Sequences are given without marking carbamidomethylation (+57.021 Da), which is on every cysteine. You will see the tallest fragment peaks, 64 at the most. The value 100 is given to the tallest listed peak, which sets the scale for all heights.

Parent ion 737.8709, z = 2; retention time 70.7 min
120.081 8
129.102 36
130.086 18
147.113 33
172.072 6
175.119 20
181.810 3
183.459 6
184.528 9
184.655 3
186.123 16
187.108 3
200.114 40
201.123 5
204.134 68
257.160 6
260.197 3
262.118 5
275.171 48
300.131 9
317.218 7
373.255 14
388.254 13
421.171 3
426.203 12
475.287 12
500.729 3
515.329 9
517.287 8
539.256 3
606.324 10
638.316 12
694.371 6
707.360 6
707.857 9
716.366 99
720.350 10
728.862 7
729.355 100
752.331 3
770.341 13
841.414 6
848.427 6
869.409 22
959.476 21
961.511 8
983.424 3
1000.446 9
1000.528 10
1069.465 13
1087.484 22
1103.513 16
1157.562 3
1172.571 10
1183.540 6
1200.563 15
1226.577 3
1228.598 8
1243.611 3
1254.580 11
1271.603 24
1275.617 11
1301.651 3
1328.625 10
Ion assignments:
  129.102 y(1)-H2O
  130.086 y(1)-NH3
  147.113 y(1)
  186.123 y(2)-H2O
  187.108 y(2)-NH3
  200.114 b(1)
  201.123 internal-TV
  204.134 y(2)
  257.160 y(3)-H2O
  275.171 y(3)
  388.254 y(4)
  426.203 b(8)-H2O 2+
  475.287 y(5)
  500.729 b(9) 2+
  606.324 y(6)
  638.316 y(13) 2+
  728.862 precursor-H2O 2+
  729.355 precursor-NH3 2+
  752.331 b(7)-H2O
  770.341 b(7)
  841.414 a(8)
  869.409 b(8)
  983.424 b(9)-NH3
  1000.446 b(9)
  1069.465 b(10)-H2O
  1087.484 b(10)
  1172.571 a(11)
  1183.540 b(11)-NH3
  1200.563 b(11)
  1243.611 a(12)
  1254.580 b(12)-NH3
  1271.603 b(12)
  1275.617 y(13)
  1328.625 b(13)
Sequence: [+43.0058]-RPGEEGTVMSLAGK
Chance of being right: 85%
Elemental formula: C60H103N19O22S
Theoretical neutral mass: 1473.7246 Da
Precursor mass error: +1.8 ppm
Intensity explained: 66%
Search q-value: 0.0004

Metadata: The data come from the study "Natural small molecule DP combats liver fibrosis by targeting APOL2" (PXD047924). Sampled organism(s): Homo sapiens. Sample conditions: strain: LX-2; material: hepatic stellate cells (live-cell labeling); comparison: 10 µM DP-PT probe versus no-probe control. Proteins were digested with trypsin. Measured on Q Exactive (HCD).